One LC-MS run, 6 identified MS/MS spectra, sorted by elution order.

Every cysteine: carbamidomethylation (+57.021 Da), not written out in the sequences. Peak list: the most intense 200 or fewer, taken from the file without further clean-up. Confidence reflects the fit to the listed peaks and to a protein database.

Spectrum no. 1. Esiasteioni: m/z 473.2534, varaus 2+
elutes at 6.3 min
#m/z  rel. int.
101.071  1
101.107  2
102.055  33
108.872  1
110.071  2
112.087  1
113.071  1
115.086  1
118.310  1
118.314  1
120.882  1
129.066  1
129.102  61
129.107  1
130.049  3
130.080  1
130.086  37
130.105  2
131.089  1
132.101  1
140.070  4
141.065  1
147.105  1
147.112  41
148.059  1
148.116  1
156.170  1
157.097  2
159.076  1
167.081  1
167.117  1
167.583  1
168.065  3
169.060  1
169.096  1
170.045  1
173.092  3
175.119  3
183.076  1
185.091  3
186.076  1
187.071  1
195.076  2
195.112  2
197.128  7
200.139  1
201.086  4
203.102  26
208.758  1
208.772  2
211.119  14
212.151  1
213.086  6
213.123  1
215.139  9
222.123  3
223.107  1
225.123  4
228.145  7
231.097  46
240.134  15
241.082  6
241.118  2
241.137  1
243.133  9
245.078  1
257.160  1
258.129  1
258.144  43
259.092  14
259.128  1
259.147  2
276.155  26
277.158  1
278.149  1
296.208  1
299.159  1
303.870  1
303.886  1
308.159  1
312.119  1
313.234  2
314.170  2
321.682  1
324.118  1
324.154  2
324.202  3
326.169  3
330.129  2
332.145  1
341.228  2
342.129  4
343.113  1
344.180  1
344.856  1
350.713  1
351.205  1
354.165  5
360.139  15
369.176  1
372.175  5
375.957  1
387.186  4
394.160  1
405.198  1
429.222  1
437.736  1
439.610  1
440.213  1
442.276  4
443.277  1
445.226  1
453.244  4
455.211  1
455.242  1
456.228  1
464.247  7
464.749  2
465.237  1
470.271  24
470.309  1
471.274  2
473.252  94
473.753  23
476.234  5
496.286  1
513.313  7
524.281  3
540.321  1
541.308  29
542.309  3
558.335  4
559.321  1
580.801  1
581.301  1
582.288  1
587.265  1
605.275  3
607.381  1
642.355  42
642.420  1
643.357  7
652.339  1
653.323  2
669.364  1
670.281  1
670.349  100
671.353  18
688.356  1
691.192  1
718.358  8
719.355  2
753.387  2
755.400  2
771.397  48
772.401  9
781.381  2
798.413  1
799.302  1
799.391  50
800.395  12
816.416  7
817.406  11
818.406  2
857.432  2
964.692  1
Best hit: ARIEAEEK
Conf.: 0.99
Ion assignments: 147.112 (y1) | 276.155 (y2) | 405.198 (y3) | 476.234 (y4) | 605.275 (y5) | 718.358 (y6) | 437.736 (y7++) | 228.145 (b2) | 341.228 (b3) | 470.271 (b4) | 541.308 (b5) | 670.349 (b6) | 799.391 (b7) | 129.102 (y1-H2O) | 130.086 (y1-NH3) | 258.144 (y2-H2O) | 259.128 (y2-NH3) | 387.186 (y3-H2O) | 587.265 (y5-H2O) | 857.432 (y7-NH3) | 429.222 (y7-NH3++) | 211.119 (b2-NH3) | 324.202 (b3-NH3) | 453.244 (b4-NH3) | 524.281 (b5-NH3) | 652.339 (b6-H2O) | 653.323 (b6-NH3) | 781.381 (b7-H2O) | 313.234 (a3) | 442.276 (a4) | 513.313 (a5) | 642.355 (a6) | 771.397 (a7) | 464.247 (parent-H2O++) | 473.252 (parent++) | 173.092 (int EA-CO) | 183.076 (int EA-H2O) | 201.086 (int EA) | 215.139 (int IE-CO) | 225.123 (int IE-H2O) | 231.097 (int EE-CO) | 241.082 (int EE-H2O) | 243.133 (int IE) | 259.092 (int EE) | 312.119 (int EAE-H2O) | 314.170 (int IEA) | 330.129 (int EAE) | 101.107 (imm(K)) | 102.055 (imm(E)) | 112.087 (imm(R-NH3)) | 131.089 (y1-NH3 13C) | 148.116 (y1 13C) | 259.147 (y2-H2O 13C) | 277.158 (y2 13C) | 443.277 (a4 13C) | 464.749 (parent-H2O++ 13C) | 471.274 (b4 13C) | 473.753 (parent++ 13C) | 542.309 (b5 13C) | 643.357 (a6 13C) | 671.353 (b6 13C) | 719.355 (y6 13C) | 772.401 (a7 13C) | 800.395 (b7 13C)

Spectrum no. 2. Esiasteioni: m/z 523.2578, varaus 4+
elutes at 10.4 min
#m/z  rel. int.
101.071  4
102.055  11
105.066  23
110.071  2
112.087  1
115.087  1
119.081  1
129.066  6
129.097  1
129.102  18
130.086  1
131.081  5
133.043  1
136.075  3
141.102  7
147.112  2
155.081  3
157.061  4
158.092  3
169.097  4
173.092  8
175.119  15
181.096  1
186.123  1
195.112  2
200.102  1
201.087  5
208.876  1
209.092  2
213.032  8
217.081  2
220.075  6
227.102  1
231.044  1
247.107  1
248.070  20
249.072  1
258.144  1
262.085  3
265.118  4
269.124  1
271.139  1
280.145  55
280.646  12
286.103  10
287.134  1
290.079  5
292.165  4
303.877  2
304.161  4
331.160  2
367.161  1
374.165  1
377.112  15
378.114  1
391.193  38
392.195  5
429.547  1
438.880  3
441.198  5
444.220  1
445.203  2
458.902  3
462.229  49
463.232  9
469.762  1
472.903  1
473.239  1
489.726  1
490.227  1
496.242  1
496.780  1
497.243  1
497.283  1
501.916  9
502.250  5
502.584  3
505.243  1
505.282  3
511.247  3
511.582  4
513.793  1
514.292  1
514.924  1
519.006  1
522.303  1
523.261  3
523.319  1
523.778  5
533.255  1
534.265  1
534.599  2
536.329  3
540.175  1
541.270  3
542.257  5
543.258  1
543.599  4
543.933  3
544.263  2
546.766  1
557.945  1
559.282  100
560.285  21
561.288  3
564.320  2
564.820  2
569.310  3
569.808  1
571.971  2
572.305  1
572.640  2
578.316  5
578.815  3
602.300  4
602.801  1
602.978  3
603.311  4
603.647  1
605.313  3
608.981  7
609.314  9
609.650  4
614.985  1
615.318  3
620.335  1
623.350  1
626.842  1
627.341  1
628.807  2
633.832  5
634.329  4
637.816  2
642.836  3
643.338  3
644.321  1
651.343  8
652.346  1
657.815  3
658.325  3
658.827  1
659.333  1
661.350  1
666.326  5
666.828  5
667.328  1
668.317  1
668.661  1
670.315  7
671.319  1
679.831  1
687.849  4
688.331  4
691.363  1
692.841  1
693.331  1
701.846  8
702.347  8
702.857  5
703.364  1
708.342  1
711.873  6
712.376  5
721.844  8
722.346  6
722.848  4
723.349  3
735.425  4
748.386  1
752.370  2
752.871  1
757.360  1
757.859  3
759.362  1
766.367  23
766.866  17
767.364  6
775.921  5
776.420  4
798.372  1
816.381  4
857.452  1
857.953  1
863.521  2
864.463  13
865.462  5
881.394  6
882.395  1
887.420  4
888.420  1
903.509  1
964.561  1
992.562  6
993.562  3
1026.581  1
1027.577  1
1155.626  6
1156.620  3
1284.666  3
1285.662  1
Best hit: SCEYKGRPPKAGAEPASER
Conf.: 0.99
Ion assignments: 175.119 (y1) | 304.161 (y2) | 391.193 (y3) | 462.229 (y4) | 559.282 (y5) | 280.145 (y5++) | 688.331 (y6) | 759.362 (y7) | 816.381 (y8) | 887.420 (y9) | 605.313 (y12++) | 711.873 (y14++) | 775.921 (y15++) | 857.452 (y16++) | 571.971 (y16+++) | 614.985 (y17+++) | 248.070 (b2) | 377.112 (b3) | 540.175 (b4) | 881.394 (b7) | 441.198 (b7++) | 489.726 (b8++) | 602.300 (b10++) | 637.816 (b11++) | 666.326 (b12++) | 701.846 (b13++) | 766.367 (b14++) | 511.247 (b14+++) | 543.599 (b15+++) | 158.092 (y1-NH3) | 287.134 (y2-NH3) | 374.165 (y3-NH3) | 444.220 (y4-H2O) | 445.203 (y4-NH3) | 541.270 (y5-H2O) | 542.257 (y5-NH3) | 271.139 (y5-H2O++) | 670.315 (y6-H2O) | 798.372 (y8-H2O) | 628.807 (b11-H2O++) | 657.815 (b12-NH3++) | 692.841 (b13-H2O++) | 693.331 (b13-NH3++) | 757.360 (b14-H2O++) | 757.859 (b14-NH3++) | 220.075 (a2) | 101.071 (int AG-CO) | 129.066 (int AG) | 141.102 (int PA-CO) | 169.097 (int PA) | 173.092 (int AE-CO) | 186.123 (int KG) | 195.112 (int PP) | 200.102 (int AGA) | 201.087 (int AE) | 209.092 (int EP-H2O) | 217.081 (int SE) | 227.102 (int EP) | 262.085 (int CE-CO) | 290.079 (int CE) | 292.165 (int YK) | 522.303 (int PPKAGA) | 102.055 (imm(E)) | 112.087 (imm(R-NH3)) | 133.043 (imm(C(cam))) | 136.075 (imm(Y)) | 249.072 (b2 13C) | 280.646 (y5++ 13C) | 378.114 (b3 13C) | 392.195 (y3 13C) | 463.232 (y4 13C) | 490.227 (b8++ 13C) | 511.582 (b14+++ 13C) | 543.258 (y5-NH3 13C) | 543.933 (b15+++ 13C) | 544.263 (b15+++ 13C2) | 560.285 (y5 13C) | 561.288 (y5 13C2) | 572.305 (y16+++ 13C) | 602.801 (b10++ 13C) | 666.828 (b12++ 13C) | 667.328 (b12++ 13C2) | 671.319 (y6-H2O 13C) | 702.347 (b13++ 13C) | 712.376 (y14++ 13C) | 766.866 (b14++ 13C) | 767.364 (b14++ 13C2) | 776.420 (y15++ 13C) | 857.953 (y16++ 13C) | 882.395 (b7 13C) | 888.420 (y9 13C)

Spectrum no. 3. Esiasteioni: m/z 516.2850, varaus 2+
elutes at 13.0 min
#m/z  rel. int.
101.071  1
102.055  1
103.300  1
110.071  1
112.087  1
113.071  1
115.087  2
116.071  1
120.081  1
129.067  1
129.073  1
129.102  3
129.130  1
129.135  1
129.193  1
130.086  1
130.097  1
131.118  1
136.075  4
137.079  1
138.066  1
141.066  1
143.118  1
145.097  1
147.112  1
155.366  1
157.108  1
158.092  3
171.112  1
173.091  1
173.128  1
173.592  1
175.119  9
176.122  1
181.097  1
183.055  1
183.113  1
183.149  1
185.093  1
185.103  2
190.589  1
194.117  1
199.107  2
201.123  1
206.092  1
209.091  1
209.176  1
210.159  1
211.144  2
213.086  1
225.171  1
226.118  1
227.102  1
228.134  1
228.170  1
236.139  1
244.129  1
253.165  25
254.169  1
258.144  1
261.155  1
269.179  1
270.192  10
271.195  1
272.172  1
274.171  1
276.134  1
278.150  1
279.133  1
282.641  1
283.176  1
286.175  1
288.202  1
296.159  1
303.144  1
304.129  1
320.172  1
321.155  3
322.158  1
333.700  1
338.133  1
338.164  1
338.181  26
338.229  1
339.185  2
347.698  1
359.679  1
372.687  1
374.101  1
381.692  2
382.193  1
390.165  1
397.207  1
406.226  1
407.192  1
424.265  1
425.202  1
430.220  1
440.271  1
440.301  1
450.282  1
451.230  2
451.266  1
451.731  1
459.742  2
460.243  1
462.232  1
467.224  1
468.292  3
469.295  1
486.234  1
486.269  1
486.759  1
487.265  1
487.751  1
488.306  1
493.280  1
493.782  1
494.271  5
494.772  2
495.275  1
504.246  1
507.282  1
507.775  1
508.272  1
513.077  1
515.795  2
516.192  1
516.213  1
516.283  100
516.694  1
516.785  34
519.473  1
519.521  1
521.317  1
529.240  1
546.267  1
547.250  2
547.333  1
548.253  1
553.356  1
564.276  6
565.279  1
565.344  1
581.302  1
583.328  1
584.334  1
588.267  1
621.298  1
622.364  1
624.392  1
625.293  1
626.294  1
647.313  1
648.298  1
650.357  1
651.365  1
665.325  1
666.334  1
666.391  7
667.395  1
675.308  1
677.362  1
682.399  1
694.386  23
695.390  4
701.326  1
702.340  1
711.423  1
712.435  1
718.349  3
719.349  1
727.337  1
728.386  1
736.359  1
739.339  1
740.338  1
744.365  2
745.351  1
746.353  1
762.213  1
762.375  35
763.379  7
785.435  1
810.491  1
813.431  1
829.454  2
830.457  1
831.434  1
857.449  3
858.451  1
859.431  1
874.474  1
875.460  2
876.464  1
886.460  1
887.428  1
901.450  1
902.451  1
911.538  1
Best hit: LRPTPEYR
Conf.: 0.99
Ion assignments: 175.119 (y1) | 338.181 (y2) | 467.224 (y3) | 564.276 (y4) | 282.641 (y4++) | 665.325 (y5) | 762.375 (y6) | 381.692 (y6++) | 459.742 (y7++) | 270.192 (b2) | 468.292 (b4) | 565.344 (b5) | 283.176 (b5++) | 694.386 (b6) | 347.698 (b6++) | 857.449 (b7) | 157.108 (y1-H2O) | 158.092 (y1-NH3) | 320.172 (y2-H2O) | 321.155 (y2-NH3) | 546.267 (y4-H2O) | 547.250 (y4-NH3) | 647.313 (y5-H2O) | 648.298 (y5-NH3) | 744.365 (y6-H2O) | 745.351 (y6-NH3) | 372.687 (y6-H2O++) | 901.450 (y7-NH3) | 451.230 (y7-NH3++) | 253.165 (b2-NH3) | 450.282 (b4-H2O) | 451.266 (b4-NH3) | 547.333 (b5-H2O) | 274.171 (b5-H2O++) | 677.362 (b6-NH3) | 666.391 (a6) | 829.454 (a7) | 507.282 (parent-H2O++) | 507.775 (parent-NH3++) | 516.283 (parent++) | 171.112 (int PT-CO) | 181.097 (int PT-H2O) | 199.107 (int PT) | 209.091 (int PE-H2O) | 227.102 (int PE) | 278.150 (int PTP-H2O) | 296.159 (int PTP) | 390.165 (int PEY) | 425.202 (int PTPE) | 588.267 (int PTPEY) | 102.055 (imm(E)) | 112.087 (imm(R-NH3)) | 136.075 (imm(Y)) | 137.079 (imm(Y) 13C) | 176.122 (y1 13C) | 254.169 (b2-NH3 13C) | 271.195 (b2 13C) | 322.158 (y2-NH3 13C) | 339.185 (y2 13C) | 382.193 (y6++ 13C) | 451.731 (y7-NH3++ 13C) | 460.243 (y7++ 13C) | 469.295 (b4 13C) | 508.272 (parent-NH3++ 13C) | 516.785 (parent++ 13C) | 548.253 (y4-NH3 13C) | 565.279 (y4 13C) | 666.334 (y5 13C) | 667.395 (a6 13C) | 695.390 (b6 13C) | 746.353 (y6-NH3 13C) | 763.379 (y6 13C) | 830.457 (a7 13C) | 858.451 (b7 13C) | 902.451 (y7-NH3 13C)

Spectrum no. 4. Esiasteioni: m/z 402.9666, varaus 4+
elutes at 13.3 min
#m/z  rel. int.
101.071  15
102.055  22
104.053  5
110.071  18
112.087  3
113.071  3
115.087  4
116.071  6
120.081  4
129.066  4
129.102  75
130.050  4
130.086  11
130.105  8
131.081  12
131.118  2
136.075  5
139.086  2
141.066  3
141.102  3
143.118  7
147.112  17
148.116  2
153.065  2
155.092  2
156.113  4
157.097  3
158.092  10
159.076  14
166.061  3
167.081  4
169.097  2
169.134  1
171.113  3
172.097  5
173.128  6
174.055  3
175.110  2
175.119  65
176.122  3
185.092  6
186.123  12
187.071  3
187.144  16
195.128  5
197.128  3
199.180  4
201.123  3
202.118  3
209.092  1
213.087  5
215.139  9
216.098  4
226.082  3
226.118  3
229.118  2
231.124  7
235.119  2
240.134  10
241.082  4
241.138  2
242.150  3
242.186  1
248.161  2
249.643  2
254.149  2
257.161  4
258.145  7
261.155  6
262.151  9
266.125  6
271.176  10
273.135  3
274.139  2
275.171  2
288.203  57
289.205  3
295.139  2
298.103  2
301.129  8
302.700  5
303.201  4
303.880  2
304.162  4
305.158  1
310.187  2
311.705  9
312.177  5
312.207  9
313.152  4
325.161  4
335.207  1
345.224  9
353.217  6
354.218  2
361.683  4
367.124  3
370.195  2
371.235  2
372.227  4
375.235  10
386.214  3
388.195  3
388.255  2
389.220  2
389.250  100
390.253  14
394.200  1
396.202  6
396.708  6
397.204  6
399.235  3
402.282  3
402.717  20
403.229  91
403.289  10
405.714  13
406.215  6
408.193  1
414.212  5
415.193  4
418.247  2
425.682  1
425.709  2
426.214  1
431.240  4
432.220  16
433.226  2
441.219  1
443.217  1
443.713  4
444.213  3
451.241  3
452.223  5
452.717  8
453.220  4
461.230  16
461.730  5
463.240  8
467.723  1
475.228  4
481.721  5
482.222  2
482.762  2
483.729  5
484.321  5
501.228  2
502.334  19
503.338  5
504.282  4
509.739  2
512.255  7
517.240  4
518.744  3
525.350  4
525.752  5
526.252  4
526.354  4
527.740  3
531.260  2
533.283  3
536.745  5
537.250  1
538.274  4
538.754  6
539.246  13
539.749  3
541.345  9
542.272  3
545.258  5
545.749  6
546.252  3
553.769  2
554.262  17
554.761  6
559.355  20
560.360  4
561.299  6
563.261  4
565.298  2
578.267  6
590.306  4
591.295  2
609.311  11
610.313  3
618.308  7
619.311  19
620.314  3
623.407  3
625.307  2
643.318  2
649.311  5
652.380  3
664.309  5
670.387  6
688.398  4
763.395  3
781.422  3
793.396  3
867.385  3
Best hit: ASGKHQPSQEGLTLR
Conf.: 0.99
Ion assignments: 175.119 (y1) | 288.203 (y2) | 389.250 (y3) | 195.128 (y3++) | 502.334 (y4) | 559.355 (y5) | 688.398 (y6) | 159.076 (b2) | 216.098 (b3) | 609.311 (b6) | 305.158 (b6++) | 793.396 (b8) | 461.230 (b9++) | 525.752 (b10++) | 554.262 (b11++) | 441.219 (b13+++) | 158.092 (y1-NH3) | 271.176 (y2-NH3) | 372.227 (y3-NH3) | 186.123 (y3-H2O++) | 484.321 (y4-H2O) | 541.345 (y5-H2O) | 670.387 (y6-H2O) | 141.066 (b2-H2O) | 463.240 (b5-H2O) | 591.295 (b6-H2O) | 388.195 (b8-H2O++) | 452.223 (b9-H2O++) | 452.717 (b9-NH3++) | 517.240 (b10-NH3++) | 545.258 (b11-H2O++) | 545.749 (b11-NH3++) | 131.081 (a2) | 143.118 (int GL-CO) | 157.097 (int PS-CO) | 167.081 (int PS-H2O) | 171.113 (int GL) | 185.092 (int PS) | 187.071 (int EG) | 187.144 (int LT-CO) | 197.128 (int LT-H2O) | 215.139 (int LT) | 226.118 (int QP) | 266.125 (int HQ) | 295.139 (int QPS-H2O) | 313.152 (int QPS) | 451.241 (int GKHQ) | 101.071 (imm(Q)) | 102.055 (imm(E)) | 110.071 (imm(H)) | 112.087 (imm(R-NH3)) | 176.122 (y1 13C) | 289.205 (y2 13C) | 390.253 (y3 13C) | 453.220 (b9-NH3++ 13C) | 461.730 (b9++ 13C) | 503.338 (y4 13C) | 526.252 (b10++ 13C) | 546.252 (b11-NH3++ 13C) | 554.761 (b11++ 13C) | 560.360 (y5 13C) | 610.313 (b6 13C)

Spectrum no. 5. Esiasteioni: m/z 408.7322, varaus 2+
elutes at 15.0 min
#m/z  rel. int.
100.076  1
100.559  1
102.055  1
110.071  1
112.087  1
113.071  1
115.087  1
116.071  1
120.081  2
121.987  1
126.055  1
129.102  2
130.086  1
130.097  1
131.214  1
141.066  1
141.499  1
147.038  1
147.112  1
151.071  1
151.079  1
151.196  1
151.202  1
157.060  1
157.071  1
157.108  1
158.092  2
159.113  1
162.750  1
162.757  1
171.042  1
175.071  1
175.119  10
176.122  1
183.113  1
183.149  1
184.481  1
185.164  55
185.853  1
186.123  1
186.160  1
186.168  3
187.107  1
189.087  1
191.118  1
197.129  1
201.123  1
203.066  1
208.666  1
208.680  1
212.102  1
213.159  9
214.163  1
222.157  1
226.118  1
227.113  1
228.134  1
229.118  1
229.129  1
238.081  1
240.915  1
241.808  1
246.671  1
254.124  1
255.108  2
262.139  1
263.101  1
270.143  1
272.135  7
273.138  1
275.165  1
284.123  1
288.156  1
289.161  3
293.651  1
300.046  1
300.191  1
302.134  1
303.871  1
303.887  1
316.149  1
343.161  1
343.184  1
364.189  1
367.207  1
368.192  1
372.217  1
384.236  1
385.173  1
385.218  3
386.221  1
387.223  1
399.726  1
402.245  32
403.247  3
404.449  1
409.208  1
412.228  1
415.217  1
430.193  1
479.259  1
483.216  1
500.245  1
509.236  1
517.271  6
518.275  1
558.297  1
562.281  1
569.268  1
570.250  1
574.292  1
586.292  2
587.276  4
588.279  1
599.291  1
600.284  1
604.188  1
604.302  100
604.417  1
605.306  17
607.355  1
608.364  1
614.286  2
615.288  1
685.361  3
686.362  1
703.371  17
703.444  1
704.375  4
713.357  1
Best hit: LVSDINR
Conf.: 0.99
Ion assignments: 175.119 (y1) | 289.161 (y2) | 402.245 (y3) | 517.271 (y4) | 604.302 (y5) | 703.371 (y6) | 213.159 (b2) | 300.191 (b3) | 415.217 (b4) | 157.108 (y1-H2O) | 158.092 (y1-NH3) | 272.135 (y2-NH3) | 384.236 (y3-H2O) | 385.218 (y3-NH3) | 500.245 (y4-NH3) | 586.292 (y5-H2O) | 587.276 (y5-NH3) | 293.651 (y5-H2O++) | 685.361 (y6-H2O) | 343.184 (y6-H2O++) | 185.164 (a2) | 387.223 (a4) | 399.726 (parent-H2O++) | 159.113 (int VS-CO) | 175.071 (int SD-CO) | 187.107 (int VS) | 201.123 (int DI-CO) | 203.066 (int SD) | 228.134 (int IN) | 229.118 (int DI) | 284.123 (int VSD-H2O) | 302.134 (int VSD) | 316.149 (int SDI) | 343.161 (int DIN) | 430.193 (int SDIN) | 112.087 (imm(R-NH3)) | 176.122 (y1 13C) | 214.163 (b2 13C) | 273.138 (y2-NH3 13C) | 386.221 (y3-NH3 13C) | 403.247 (y3 13C) | 518.275 (y4 13C) | 588.279 (y5-NH3 13C) | 605.306 (y5 13C) | 686.362 (y6-H2O 13C) | 704.375 (y6 13C)

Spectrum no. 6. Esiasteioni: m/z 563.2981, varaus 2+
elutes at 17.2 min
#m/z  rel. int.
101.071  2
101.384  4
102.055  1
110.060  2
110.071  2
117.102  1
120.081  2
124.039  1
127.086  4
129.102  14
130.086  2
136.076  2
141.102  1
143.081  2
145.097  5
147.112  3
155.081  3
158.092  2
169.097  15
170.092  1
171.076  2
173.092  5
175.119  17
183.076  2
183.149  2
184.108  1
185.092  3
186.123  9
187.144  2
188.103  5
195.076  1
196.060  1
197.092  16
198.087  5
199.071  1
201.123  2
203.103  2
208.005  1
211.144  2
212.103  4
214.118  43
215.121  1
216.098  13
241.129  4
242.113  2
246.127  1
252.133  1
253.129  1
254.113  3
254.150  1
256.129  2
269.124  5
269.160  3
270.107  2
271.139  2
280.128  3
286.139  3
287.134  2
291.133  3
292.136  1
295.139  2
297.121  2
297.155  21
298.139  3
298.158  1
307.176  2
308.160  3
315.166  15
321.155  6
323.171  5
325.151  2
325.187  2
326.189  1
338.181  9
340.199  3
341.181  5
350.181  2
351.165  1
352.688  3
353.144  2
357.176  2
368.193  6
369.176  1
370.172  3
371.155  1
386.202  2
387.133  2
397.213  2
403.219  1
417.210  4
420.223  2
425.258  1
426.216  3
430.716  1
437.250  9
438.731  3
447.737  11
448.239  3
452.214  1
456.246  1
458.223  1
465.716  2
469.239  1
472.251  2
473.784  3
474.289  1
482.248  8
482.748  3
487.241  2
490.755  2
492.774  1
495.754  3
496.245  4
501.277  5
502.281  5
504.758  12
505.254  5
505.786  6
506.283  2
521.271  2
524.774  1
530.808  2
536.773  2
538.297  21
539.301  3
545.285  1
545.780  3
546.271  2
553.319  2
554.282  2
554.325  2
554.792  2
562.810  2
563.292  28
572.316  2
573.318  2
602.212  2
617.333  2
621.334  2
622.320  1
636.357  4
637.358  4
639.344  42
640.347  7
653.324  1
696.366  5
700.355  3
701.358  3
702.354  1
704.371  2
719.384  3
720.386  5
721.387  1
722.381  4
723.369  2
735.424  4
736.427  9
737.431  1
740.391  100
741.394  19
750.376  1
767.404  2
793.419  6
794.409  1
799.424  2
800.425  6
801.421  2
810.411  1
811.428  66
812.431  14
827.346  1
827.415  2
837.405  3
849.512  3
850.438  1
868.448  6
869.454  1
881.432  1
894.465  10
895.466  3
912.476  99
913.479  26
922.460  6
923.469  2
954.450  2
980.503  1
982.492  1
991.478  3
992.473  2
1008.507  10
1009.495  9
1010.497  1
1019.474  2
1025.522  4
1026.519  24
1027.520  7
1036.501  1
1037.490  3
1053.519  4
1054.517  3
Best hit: VNTATTTVYR
Conf.: 0.99
Ion assignments: 175.119 (y1) | 338.181 (y2) | 437.250 (y3) | 538.297 (y4) | 639.344 (y5) | 740.391 (y6) | 811.428 (y7) | 912.476 (y8) | 1026.519 (y9) | 214.118 (b2) | 315.166 (b3) | 386.202 (b4) | 158.092 (y1-NH3) | 321.155 (y2-NH3) | 420.223 (y3-NH3) | 521.271 (y4-NH3) | 621.334 (y5-H2O) | 622.320 (y5-NH3) | 722.381 (y6-H2O) | 723.369 (y6-NH3) | 793.419 (y7-H2O) | 794.409 (y7-NH3) | 397.213 (y7-H2O++) | 894.465 (y8-H2O) | 447.737 (y8-H2O++) | 1008.507 (y9-H2O) | 1009.495 (y9-NH3) | 504.758 (y9-H2O++) | 197.092 (b2-NH3) | 297.155 (b3-H2O) | 298.139 (b3-NH3) | 368.193 (b4-H2O) | 369.176 (b4-NH3) | 469.239 (b5-H2O) | 186.123 (a2) | 145.097 (int TA-CO) | 155.081 (int TA-H2O) | 173.092 (int TA) | 185.092 (int TT-H2O) | 188.103 (int NT-CO) | 198.087 (int NT-H2O) | 201.123 (int TV) | 203.103 (int TT) | 216.098 (int NT) | 269.124 (int NTA-H2O) | 287.134 (int NTA) | 403.219 (int TTTV) | 136.076 (imm(Y)) | 215.121 (b2 13C) | 298.158 (b3-H2O 13C) | 448.239 (y8-H2O++ 13C) | 505.254 (y9-H2O++ 13C) | 539.301 (y4 13C) | 640.347 (y5 13C) | 741.394 (y6 13C) | 812.431 (y7 13C) | 895.466 (y8-H2O 13C) | 913.479 (y8 13C) | 1010.497 (y9-NH3 13C) | 1027.520 (y9 13C)

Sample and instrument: Organism: Homo sapiens. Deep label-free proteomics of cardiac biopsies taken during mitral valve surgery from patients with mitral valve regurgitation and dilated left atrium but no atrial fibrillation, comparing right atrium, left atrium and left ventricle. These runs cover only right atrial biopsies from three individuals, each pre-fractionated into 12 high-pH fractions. Sample conditions: material: right atrium biopsy; clinical group: mitral valve regurgitation; fraction: 2. Proteins were proteolysed with trypsin. Tandem mass spectra were obtained on Q Exactive by means of HCD fragmentation.